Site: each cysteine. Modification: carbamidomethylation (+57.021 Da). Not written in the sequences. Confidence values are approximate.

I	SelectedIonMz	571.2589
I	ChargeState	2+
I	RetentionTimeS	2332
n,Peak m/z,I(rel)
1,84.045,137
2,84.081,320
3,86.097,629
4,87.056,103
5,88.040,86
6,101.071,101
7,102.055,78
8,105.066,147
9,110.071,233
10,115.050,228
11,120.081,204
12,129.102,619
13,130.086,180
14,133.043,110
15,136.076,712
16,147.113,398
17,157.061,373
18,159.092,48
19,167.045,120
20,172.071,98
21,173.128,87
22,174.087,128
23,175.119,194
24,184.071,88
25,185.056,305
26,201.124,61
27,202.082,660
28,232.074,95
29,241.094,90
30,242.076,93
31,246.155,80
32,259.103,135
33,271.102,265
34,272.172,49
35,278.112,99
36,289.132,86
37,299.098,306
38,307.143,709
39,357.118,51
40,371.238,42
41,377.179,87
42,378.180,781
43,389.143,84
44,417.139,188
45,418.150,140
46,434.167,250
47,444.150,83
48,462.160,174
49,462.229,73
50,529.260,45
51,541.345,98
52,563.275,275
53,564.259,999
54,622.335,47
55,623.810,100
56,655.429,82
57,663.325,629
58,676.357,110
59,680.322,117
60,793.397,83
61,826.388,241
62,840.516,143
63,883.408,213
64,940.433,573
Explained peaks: 84.081 imm(K-NH3), 87.056 imm(N), 115.050 GG internal, 129.102 y1-H2O, 130.086 y1-NH3, 133.043 imm(C(cam)), 136.076 imm(Y), 147.113 y1, 159.092 imm(W), 172.071 NG internal, 174.087 a2, 184.071 b2-H2O, 185.056 b2-NH3, 202.082 b2, 232.074 AC internal, 241.094 b3-H2O, 242.076 b3-NH3, 259.103 b3, 278.112 GGY internal, 289.132 y2-H2O, 299.098 b4-NH3, 307.143 y2, 377.179 GGYV internal, 378.180 y3, 418.150 WAC internal, 462.160 b5-NH3, 564.259 y4, 663.325 y5, 826.388 y6, 883.408 y7, 940.433 y8
Suggested sequence: SNGGYVWACK
Probability correct: 0.99
Alternative assignments: none
Mass error: +0.9 ppm; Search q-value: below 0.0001; Protein's organism: Nasonia vitripennis; Residues whose order the peaks leave open: S1-N2

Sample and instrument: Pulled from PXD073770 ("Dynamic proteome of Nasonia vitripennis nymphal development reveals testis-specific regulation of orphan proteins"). The sample was prepared from Nasonia vitripennis. The protein sample was treated with trypsin for digestion. Instrument: Q Exactive HF.